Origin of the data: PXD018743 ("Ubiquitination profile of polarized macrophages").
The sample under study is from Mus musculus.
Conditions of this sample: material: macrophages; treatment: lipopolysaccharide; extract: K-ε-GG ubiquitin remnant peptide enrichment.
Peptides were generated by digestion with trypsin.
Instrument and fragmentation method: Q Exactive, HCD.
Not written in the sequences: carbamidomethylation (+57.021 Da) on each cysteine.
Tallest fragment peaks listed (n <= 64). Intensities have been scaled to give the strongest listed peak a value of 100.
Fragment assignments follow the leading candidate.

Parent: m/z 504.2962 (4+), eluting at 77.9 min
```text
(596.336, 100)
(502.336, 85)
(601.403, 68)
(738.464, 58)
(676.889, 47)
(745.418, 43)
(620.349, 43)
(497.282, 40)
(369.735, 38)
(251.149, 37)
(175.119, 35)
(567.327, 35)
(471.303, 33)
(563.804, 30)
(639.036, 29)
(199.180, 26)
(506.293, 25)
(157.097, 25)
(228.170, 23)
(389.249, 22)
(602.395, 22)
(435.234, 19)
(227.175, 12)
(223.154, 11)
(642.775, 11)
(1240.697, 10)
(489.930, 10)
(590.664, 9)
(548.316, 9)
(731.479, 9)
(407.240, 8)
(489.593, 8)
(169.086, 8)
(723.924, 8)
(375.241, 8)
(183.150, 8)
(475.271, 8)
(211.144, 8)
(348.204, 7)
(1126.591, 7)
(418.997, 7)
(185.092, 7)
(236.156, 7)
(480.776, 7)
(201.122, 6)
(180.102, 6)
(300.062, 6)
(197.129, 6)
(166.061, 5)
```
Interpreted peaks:
y15+++ 596.336
y4+ 502.336
y5+ 601.403
y6+ 738.464
y11++ 676.889
y12++ 745.418
y10++ 620.349
y12+++ 497.282
y6++ 369.735
internal LH 251.149
y1+ 175.119
y14+++ 567.327
y9++ 563.804
y16+++ 639.036
internal LL-CO 199.180
y8++ 506.293
internal SP-CO 157.097
b2+ 228.170
y3+ 389.249
internal SPLH 435.234
internal LL 227.175
internal LH-CO 223.154
b2-NH3+ 211.144
internal PLH 348.204
internal SP 185.092
Proposed peptide: VKSPLHLLDCIHVLLTR - 0.99
Elemental formula: C91H156N26O23S
Monoisotopic mass: 2013.1557 Da
Explained intensity: 79%
From protein: Nuclear pore complex protein Nup155 (Nup155, Q99P88)